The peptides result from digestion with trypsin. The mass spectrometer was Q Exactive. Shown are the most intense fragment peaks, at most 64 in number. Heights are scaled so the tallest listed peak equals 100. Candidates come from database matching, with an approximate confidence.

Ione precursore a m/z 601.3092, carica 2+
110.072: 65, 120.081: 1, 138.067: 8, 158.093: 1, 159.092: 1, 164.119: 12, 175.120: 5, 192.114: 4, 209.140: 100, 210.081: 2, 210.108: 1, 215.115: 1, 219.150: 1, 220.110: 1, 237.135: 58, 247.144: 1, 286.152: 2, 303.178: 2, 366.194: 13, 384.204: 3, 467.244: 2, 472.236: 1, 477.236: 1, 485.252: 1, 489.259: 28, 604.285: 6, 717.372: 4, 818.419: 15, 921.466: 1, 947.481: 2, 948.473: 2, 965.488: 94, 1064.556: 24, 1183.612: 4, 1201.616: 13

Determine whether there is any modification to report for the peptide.
No modification to report.

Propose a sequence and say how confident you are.
* HVFTIDWAGR (prob. 99%)

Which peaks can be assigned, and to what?
110.072 (H immonium); 120.081 (F immonium); 158.093 (y1-NH3); 159.092 (W immonium); 175.120 (y1); 209.140 (a2); 215.115 (y2-NH3); 219.150 (VF-CO internal); 237.135 (b2); 247.144 (VF internal); 286.152 (y3-NH3); 303.178 (y3); 366.194 (b3-H2O); 384.204 (b3); 467.244 (b4-H2O); 472.236 (y4-NH3); 477.236 (FTID internal); 485.252 (b4); 489.259 (y4); 604.285 (y5); 717.372 (y6); 818.419 (y7); 947.481 (y8-H2O); 965.488 (y8); 1064.556 (y9); 1201.616 (precursor)

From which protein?
Polyribonucleotide nucleotidyltransferase (pnp, P50849), residues 6 to 15.

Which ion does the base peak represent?
m/z 209.140, ion a2, the first 2 residues (HV), charge 1+, minus CO.

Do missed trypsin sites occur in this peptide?
None were missed.

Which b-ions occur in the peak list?
b2, b3 and b4.